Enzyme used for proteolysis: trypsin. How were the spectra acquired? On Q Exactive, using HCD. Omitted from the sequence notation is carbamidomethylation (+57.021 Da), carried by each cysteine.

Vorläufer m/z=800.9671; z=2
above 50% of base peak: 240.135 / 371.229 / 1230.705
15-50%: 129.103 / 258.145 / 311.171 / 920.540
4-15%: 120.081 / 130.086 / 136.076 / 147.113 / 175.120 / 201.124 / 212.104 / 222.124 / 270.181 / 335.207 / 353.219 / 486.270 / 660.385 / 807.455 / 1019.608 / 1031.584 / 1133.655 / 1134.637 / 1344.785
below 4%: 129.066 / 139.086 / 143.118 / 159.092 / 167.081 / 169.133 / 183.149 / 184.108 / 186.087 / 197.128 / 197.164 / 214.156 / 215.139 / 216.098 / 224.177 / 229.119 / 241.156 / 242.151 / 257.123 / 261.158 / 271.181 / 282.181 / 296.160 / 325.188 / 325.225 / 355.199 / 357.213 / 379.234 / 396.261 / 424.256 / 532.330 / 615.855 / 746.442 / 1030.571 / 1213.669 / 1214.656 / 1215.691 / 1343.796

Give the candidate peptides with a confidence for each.
EKIPNVLFQMLLR
ID confidence: 99%
Also possible: -

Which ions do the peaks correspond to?
imm. F 120.081, y1 175.120, internal PN-28 184.108, internal PN 212.104, b2-18 240.135, b2 258.145, internal LF 261.158, internal PNV 311.171, internal IPN 325.188, b3-18 353.219, b3 371.229, internal IPNV 424.256, y4 532.330, y10^2 615.855, y5 660.385, y6 807.455, y7 920.540, y8 1019.608, y9 1133.655, y10-17 1213.669, y10 1230.705, y11 1343.796

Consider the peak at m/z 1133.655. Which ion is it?
The signal at m/z 1133.655 is annotated y9: the last 9 residues (NVLFQMLLR), charge 1+.

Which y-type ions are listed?
y1, y4, y5, y6, y7, y8, y9, y10 and y11.